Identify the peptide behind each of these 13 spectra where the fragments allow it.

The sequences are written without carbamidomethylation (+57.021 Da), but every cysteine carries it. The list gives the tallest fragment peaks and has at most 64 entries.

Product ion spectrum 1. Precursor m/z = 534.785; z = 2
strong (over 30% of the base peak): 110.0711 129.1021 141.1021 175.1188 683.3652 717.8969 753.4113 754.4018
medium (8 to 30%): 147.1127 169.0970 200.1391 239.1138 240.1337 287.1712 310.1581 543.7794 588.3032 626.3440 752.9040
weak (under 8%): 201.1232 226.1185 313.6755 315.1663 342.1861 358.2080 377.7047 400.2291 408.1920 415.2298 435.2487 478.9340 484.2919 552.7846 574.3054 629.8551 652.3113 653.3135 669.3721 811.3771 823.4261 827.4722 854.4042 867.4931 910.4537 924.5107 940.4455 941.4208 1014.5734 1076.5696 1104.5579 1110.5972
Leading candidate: GSGLAGPK[+226.0776]R
How sure: 85%
Also possible: something else (confidence 15%)
What each peak is: y(1) (175.1188), int(AGP) (226.1185), a(4) (287.1712), b(4) (315.1663), y(4)^2+ (342.1861), y(5)^2+ (377.7047), y(3) (626.3440), y(4) (683.3652), y(5) (754.4018), y(6) (867.4931), y(7) (924.5107)

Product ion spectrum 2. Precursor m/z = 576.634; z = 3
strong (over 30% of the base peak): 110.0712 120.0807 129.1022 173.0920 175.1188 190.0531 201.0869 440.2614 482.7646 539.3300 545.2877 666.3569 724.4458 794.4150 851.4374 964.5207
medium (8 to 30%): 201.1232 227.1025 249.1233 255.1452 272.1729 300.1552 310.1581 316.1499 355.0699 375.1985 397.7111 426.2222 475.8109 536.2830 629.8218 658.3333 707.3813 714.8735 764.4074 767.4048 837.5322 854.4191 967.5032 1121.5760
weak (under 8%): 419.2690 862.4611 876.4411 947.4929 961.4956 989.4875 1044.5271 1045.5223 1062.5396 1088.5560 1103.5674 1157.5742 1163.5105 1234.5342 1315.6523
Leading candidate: AEVLGHK[+226.0776]TPEPAPR
How sure: 90%
Also possible: none in contention
What each peak is: imm H (110.0712), a(2) (173.0920), y(1) (175.1188), b(2) (201.0869), y(2)-NH3 (255.1452), y(2) (272.1729), b(3) (300.1552), y(7)-H2O^2+ (375.1985), y(4) (440.2614), y(9)^2+ (629.8218), y(10)^2+ (658.3333), y(6) (666.3569), y(11)^2+ (714.8735), y(12)^2+ (764.4074), y(7) (767.4048), b(7) (961.4956), b(8)-H2O (1044.5271), b(8)-NH3 (1045.5223), b(8) (1062.5396), y(8)-H2O (1103.5674), y(8) (1121.5760), y(10) (1315.6523)

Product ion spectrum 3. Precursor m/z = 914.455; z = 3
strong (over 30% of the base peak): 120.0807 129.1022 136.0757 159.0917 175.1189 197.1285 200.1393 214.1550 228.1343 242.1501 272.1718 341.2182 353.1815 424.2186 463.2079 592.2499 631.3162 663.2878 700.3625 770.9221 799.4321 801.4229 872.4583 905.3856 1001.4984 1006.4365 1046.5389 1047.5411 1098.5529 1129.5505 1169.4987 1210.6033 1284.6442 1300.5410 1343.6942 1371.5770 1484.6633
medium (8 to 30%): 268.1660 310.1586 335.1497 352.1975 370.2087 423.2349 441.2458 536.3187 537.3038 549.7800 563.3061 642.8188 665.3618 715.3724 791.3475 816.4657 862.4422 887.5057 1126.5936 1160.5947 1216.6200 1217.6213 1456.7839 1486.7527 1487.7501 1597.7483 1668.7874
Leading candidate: QLQAIEFNKALLAMYTNQAEQCR picked at isotope +1
How sure: 95%
Also possible: none in contention
What each peak is: imm F (120.0807), imm Y (136.0757), y(1) (175.1189), int(KA) (200.1393), a(2) (214.1550), b(2) (242.1501), y(2) (335.1497), b(3)-H2O (352.1975), b(3)-NH3 (353.1815), b(3) (370.2087), b(4)-H2O (423.2349), b(4)-NH3 (424.2186), b(4) (441.2458), y(3) (463.2079), b(5)-H2O (536.3187), b(5)-NH3 (537.3038), b(10)-H2O^2+ (563.3061), y(4) (592.2499), y(5) (663.2878), b(6)-H2O (665.3618), y(6) (791.3475), y(7) (905.3856), y(8) (1006.4365), b(10)-NH3 (1126.5936), y(9) (1169.4987), y(10) (1300.5410), y(11) (1371.5770), y(12) (1484.6633), y(13) (1597.7483), y(14) (1668.7874)

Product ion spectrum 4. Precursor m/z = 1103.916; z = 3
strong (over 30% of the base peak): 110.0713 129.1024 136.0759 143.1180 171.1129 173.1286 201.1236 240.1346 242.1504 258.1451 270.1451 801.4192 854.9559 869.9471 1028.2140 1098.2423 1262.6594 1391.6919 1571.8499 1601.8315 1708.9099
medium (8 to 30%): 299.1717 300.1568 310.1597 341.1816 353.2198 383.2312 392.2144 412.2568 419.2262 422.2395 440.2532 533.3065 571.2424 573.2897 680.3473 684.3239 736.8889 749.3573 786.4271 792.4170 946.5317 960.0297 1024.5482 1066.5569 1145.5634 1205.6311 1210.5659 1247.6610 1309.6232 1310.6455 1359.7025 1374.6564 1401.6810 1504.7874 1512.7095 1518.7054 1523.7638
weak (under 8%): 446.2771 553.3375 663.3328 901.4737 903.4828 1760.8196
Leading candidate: LN[+0.9840]SVQSSERPLFLVHPIEGSTTVFHSLASR
How sure: 75%
Also possible: LNSVQ[+0.9840]SSERPLFLVHPIEGSTTVFHSLASR (confidence 15%)
Localization is not certain.
What each peak is for the leading candidate: imm H (110.0713), a(2) (201.1236), int(IEG) (300.1568), y(4) (446.2771), y(5) (533.3065), b(12)^2+ (680.3473), b(13)^2+ (736.8889), b(14)^2+ (786.4271), y(15)-H2O^2+ (792.4170), y(15)^2+ (801.4192), b(15)^2+ (854.9559), y(16)^2+ (869.9471), b(16)^2+ (903.4828), b(17)^2+ (960.0297), b(18)^2+ (1024.5482), precursor-NH3^3+ (1098.2423), y(11) (1205.6311), y(12) (1262.6594), b(12) (1359.7025), y(13)-NH3 (1374.6564), y(13) (1391.6919), y(14) (1504.7874), b(14) (1571.8499), y(15) (1601.8315), b(15) (1708.9099)

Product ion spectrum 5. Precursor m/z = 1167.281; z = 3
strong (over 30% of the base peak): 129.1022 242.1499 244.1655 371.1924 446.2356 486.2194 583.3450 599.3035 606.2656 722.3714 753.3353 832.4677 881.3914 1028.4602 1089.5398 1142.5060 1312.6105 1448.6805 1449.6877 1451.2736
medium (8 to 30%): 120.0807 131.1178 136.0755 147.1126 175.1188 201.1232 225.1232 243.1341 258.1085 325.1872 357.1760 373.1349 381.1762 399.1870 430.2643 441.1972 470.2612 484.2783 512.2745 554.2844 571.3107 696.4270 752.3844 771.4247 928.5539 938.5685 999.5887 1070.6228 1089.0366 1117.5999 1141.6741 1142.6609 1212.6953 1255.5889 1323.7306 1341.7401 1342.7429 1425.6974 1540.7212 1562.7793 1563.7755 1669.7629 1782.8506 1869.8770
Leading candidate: GGEELLPPESTPIPANLSQNLEAAAATQVAVSVPK picked at isotope +1
How sure: 55%
Also possible: GGEELLPPESTPIPAN[+0.9840]LSQNLEAAAATQVAVSVPK (confidence 15%); GGEELLPPESTPIPANLSQN[+0.9840]LEAAAATQVAVSVPK (confidence 15%); something else (confidence 15%)
What each peak is for the leading candidate: y(1)-H2O (129.1022), y(1) (147.1126), y(2) (244.1655), b(4) (373.1349), y(4) (430.2643), b(5) (486.2194), a(6) (571.3107), y(6)-NH3 (583.3450), b(6) (599.3035), y(9) (928.5539), y(10) (999.5887), y(11) (1070.6228), y(13) (1212.6953), y(14)-H2O (1323.7306), y(14) (1341.7401), y(14) isotope (1342.7429)

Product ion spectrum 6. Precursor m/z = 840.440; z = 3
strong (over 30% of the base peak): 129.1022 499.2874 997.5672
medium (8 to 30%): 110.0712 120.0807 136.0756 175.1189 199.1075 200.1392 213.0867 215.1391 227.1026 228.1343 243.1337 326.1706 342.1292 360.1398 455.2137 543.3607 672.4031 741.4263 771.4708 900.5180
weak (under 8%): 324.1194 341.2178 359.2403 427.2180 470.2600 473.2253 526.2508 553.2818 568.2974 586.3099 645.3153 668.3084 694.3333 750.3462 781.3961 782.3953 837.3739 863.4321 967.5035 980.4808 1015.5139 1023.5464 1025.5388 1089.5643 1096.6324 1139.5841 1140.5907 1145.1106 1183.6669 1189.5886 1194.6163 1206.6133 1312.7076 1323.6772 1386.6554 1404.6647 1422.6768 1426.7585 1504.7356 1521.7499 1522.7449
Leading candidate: ETELLGSFSKNESVPEVEALLAR picked at isotope +1
How sure: 99%
Also possible: none in contention
What each peak is: imm F (120.0807), y(1) (175.1189), int(PE-CO) (199.1075), b(2)-H2O (213.0867), int(EL-CO) (215.1391), int(PE) (227.1026), int(EL) (243.1337), int(VPE) (326.1706), b(3)-H2O (342.1292), y(3) (359.2403), b(3) (360.1398), b(4)-H2O (455.2137), b(4) (473.2253), y(9)^2+ (499.2874), int(PEVEA) (526.2508), y(5) (543.3607), b(5)-H2O (568.2974), b(5) (586.3099), y(6) (672.4031), y(7) (771.4708), y(8) (900.5180), y(9) (997.5672), y(19)^2+ (1023.5464), y(10) (1096.6324), y(11) (1183.6669), b(11) (1206.6133), y(12) (1312.7076), b(13)-H2O (1404.6647), b(13) (1422.6768), y(13) (1426.7585), b(14) (1521.7499), b(14) isotope (1522.7449)

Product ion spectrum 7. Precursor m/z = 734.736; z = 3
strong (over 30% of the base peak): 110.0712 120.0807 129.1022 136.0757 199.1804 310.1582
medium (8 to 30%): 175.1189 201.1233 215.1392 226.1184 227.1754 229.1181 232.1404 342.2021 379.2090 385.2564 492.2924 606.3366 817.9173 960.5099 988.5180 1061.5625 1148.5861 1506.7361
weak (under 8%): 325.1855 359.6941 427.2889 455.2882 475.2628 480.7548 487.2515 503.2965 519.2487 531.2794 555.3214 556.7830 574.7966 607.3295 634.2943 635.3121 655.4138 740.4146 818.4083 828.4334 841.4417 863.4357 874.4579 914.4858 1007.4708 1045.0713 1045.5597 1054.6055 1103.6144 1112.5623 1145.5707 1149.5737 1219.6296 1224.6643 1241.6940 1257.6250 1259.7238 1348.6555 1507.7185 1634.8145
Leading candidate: ILDLLKGTEASTK[+226.0776]NIFGR
How sure: 90%
Also possible: none in contention
What each peak is: imm F (120.0807), y(1) (175.1189), a(2) (199.1804), int(LD-CO) (201.1233), b(2) (227.1754), int(LD) (229.1181), y(2) (232.1404), b(3) (342.2021), y(3) (379.2090), a(4) (427.2889), b(4) (455.2882), y(4)-NH3 (475.2628), y(6)^2+ (480.7548), y(4) (492.2924), y(7)^2+ (531.2794), y(8)^2+ (574.7966), y(5) (606.3366), y(13)^2+ (817.9173), y(14)^2+ (874.4579), y(6) (960.5099), y(16)^2+ (988.5180), y(17)^2+ (1045.0713), b(10) (1054.6055), y(7) (1061.5625), y(8) (1148.5861), y(9) (1219.6296), y(10) (1348.6555), y(12) (1506.7361), y(13) (1634.8145)

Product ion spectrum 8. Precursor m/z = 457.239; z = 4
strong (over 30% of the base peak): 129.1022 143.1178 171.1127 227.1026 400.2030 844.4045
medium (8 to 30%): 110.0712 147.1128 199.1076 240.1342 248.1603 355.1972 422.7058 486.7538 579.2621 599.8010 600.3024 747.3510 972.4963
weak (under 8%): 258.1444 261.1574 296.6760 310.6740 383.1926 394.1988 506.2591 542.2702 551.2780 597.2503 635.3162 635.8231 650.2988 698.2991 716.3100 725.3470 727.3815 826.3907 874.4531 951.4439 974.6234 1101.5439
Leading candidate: not identified

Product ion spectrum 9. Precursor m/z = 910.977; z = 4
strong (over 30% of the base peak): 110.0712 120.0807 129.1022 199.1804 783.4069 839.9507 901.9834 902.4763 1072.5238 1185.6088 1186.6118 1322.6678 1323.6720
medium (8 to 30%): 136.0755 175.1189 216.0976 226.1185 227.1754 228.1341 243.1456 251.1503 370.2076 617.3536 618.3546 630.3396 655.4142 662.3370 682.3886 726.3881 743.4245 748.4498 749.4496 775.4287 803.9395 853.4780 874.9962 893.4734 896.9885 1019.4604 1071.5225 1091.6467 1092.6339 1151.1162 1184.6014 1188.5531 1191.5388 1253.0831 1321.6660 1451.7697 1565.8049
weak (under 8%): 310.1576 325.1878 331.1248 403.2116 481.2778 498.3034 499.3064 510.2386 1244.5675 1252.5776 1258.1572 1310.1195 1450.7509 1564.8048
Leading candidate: VPQDVLQKLLESLQENHFQEDEQFLGAVMPR picked at isotope +3
How sure: 35%
Also possible: VPQDVLQKLLESLQEN[+0.9840]HFQEDEQFLGAVMPR picked at isotope +2 (confidence 10%); something else (confidence 55%)
The extra dalton could be deamidation or an isotope peak.
What each peak is for the leading candidate: imm H (110.0712), imm F (120.0807), y(1) (175.1189), b(3) (325.1878), y(3) (403.2116), y(6) (630.3396), y(7) (743.4245), y(21)^2+ (1252.5776), y(21)^2+ isotope (1253.0831)

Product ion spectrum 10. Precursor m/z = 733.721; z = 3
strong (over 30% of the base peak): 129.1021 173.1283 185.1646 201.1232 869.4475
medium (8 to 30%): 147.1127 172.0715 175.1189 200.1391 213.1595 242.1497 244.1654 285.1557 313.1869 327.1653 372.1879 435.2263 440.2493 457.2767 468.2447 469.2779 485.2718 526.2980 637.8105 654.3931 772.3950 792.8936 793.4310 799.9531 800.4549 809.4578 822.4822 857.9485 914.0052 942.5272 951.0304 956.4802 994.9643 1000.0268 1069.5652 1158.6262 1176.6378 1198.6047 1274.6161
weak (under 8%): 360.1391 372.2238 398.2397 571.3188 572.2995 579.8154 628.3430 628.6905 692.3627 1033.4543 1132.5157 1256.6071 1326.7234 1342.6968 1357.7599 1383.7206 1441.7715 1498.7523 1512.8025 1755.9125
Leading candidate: SLGNILQAKPTSS[+79.9663]PAKGPPQK
How sure: 75%
Also possible: SLGNILQAKPTS[+79.9663]SPAKGPPQK (confidence 20%)
Localization is not certain.
What each peak is for the leading candidate: y(1)-H2O (129.1021), y(1) (147.1127), int(GN) (172.0715), a(2) (173.1283), int(AK) (200.1391), b(2) (201.1232), int(LQ) (242.1497), int(LGN) (285.1557), int(LQA) (313.1869), b(4) (372.1879), y(3) (372.2238), int(LGNI) (398.2397), a(5) (457.2767), b(5)-NH3 (468.2447), y(4) (469.2779), b(5) (485.2718), y(5) (526.2980), y(12)^2+ (637.8105), y(6) (654.3931), y(15)-NH3^2+ (792.8936), y(8) (822.4822), y(16)^2+ (857.9485), b(19)-H3PO4^2+ (914.0052), y(19)-H3PO4^2+ (951.0304), y(19)^2+ (1000.0268), y(12)-H3PO4 (1176.6378), y(12)-H2O (1256.6071), y(12) (1274.6161)

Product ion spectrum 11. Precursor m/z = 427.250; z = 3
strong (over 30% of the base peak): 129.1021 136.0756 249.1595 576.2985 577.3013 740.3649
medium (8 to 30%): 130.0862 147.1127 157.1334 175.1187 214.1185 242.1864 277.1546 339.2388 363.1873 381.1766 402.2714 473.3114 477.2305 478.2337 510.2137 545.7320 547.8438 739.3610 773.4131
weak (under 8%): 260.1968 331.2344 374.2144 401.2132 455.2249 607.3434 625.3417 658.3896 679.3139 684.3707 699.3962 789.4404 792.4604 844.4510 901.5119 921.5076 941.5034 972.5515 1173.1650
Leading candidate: KIPPAN[+0.9840]GQAAAIK
How sure: 99%
Also possible: none in contention
What each peak is: y(1)-H2O (129.1021), y(1)-NH3 (130.0862), y(1) (147.1127), b(2) (242.1864), y(2) (260.1968), y(3) (331.2344), b(3) (339.2388), y(4) (402.2714), y(5) (473.3114), y(7) (658.3896), y(8) (773.4131), y(9) (844.4510), y(10) (941.5034)

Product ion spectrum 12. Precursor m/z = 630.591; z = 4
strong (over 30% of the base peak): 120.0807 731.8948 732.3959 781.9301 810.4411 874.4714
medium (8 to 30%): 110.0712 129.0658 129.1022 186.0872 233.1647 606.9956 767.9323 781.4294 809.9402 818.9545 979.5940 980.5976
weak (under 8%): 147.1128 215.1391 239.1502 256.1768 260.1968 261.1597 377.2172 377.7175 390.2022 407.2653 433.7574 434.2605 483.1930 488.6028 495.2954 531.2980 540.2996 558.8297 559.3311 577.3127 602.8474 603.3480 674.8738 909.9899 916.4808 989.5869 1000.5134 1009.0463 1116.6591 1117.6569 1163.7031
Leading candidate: FLEIGKFDLSQN[+0.9840]HPLGMAIFLK
How sure: 60%
Also possible: FLEIGKFDLSQ[+0.9840]NHPLGMAIFLK (confidence 20%); something else (confidence 20%)
Localization is not certain.
What each peak is for the leading candidate: imm H (110.0712), imm F (120.0807), y(1)-H2O (129.1022), y(1) (147.1128), a(2) (233.1647), y(2) (260.1968), b(2) (261.1597), b(3) (390.2022), y(3) (407.2653), y(9)^2+ (495.2954), y(16)^2+ (916.4808), y(9) (989.5869)

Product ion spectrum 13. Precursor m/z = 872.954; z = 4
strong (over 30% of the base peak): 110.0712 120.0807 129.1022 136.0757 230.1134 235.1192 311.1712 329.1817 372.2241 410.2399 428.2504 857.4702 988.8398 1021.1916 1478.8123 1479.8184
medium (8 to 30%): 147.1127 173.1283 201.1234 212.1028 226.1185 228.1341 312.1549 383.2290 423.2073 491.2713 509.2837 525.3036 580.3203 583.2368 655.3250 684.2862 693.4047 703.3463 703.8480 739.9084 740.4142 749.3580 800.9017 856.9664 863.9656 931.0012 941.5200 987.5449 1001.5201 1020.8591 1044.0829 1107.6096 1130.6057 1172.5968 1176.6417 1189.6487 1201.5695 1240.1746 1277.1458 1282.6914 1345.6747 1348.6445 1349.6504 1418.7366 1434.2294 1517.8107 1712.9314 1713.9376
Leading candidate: QTVVPPPMCTYQLLFPHPVN[+0.9840]QVTFLAHPQK
How sure: 25%
Also possible: QTVVPPPMCTYQLLFPHPVNQ[+0.9840]VTFLAHPQK (confidence 10%); something else (confidence 65%)
Localization is not certain.
What each peak is for the leading candidate: imm H (110.0712), imm F (120.0807), y(1)-H2O (129.1022), imm Y (136.0757), y(1) (147.1127), int(TV-CO) (173.1283), int(TV) (201.1234), b(2)-H2O (212.1028), int(PQ) (226.1185), int(QV) (228.1341), b(2) (230.1134), int(PH) (235.1192), b(3)-H2O (311.1712), b(3)-NH3 (312.1549), b(3) (329.1817), y(3) (372.2241), b(4)-H2O (410.2399), int(PPPM) (423.2073), b(4) (428.2504), y(4)-H2O (491.2713), y(4) (509.2837), b(5) (525.3036), y(5) (580.3203), int(PPPMC) (583.2368), int(PPPMCT) (684.2862), y(6) (693.4047), y(13)^2+ (740.4142), y(15)^2+ (857.4702), y(16)^2+ (931.0012), y(8) (941.5200), y(17)^2+ (987.5449), y(25)^3+ (988.8398), y(26)^3+ (1021.1916), y(18)^2+ (1044.0829), y(20)^2+ (1189.6487), y(21)^2+ (1240.1746), y(24)^2+ (1434.2294), y(13) (1479.8184), y(15) (1713.9376)

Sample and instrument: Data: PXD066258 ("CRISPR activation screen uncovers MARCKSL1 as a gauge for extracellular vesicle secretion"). Sample from Homo sapiens. The study asks how cells balance plasma membrane budding and late endosome fusion in extracellular vesicle release, following up a CRISPRa screen that identified MARCKSL1 as a regulator of CD63 surface display. These runs are gel bands from TurboID proximity biotinylation pull-downs used to find MARCKSL1 interaction partners in human cells. TurboID streptavidin pull-down gel bands; reduction, alkylation, in-gel trypsin digestion. enzyme=trypsin. Note that fragmentation was by HCD.